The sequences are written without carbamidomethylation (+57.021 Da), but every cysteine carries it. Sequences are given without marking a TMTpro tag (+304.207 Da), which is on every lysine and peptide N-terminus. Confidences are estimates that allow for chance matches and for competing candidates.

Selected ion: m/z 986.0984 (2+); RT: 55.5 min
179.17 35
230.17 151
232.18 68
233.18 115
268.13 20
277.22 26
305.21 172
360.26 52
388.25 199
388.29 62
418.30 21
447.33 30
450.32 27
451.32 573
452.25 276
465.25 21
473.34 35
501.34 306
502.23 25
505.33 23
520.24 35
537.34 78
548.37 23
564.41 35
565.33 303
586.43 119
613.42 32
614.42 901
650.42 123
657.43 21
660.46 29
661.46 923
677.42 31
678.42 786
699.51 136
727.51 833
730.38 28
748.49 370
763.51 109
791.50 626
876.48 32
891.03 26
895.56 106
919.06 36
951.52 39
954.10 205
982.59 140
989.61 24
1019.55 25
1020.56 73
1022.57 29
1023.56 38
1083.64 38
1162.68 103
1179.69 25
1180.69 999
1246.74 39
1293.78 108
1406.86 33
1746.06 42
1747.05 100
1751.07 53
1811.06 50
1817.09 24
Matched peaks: 1180.69 y8+ | 661.46 y3+ | 614.42 b3-CH4SO+ | 727.51 b4-CH4SO+ | 678.42 b3+ | 791.50 b4+ | 451.32 y1+ | 748.49 y4+ | 501.34 b2-CH4SO+ | 565.33 b2+ | 452.25 b1+ | 954.10 parent-CH4SO++ | 305.21 tag ion | 982.59 y6+ | 650.42 a3+ | 763.51 a4+ | 1293.78 y9+ | 895.56 y5+ | 1162.68 y8-H2O+ | 537.34 a2+ | 1246.74 b9-CH4SO+ | 1083.64 y7+ | 564.41 y2+ | 520.24 internal PTSFS | 1406.86 y10+ | 989.61 b6+
Peptide matches:
1. M(ox)LLIPTSFSPLK (prob. 99%)
Formula: C80[13C]14H157N15[15N]4O23S
Calculated mass: 1970.1772 Da
Explained intensity: 81%
Source protein: Protein NipSnap homolog 3A (NIPSNAP3A, Q9UFN0)
Neutral mass: 1970.182 Da
Termini: one end was not made by the enzyme

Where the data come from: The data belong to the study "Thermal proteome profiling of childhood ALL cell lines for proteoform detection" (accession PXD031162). Sample organism: Homo sapiens. Conditions of this sample: material: cells; health: childhood B cell precursor acute lymphoblastic leukemia; extract: soluble protein after heat treatment; fraction: 56. The digestion used trypsin. MS instrument: Q Exactive HF | fragmentation: HCD.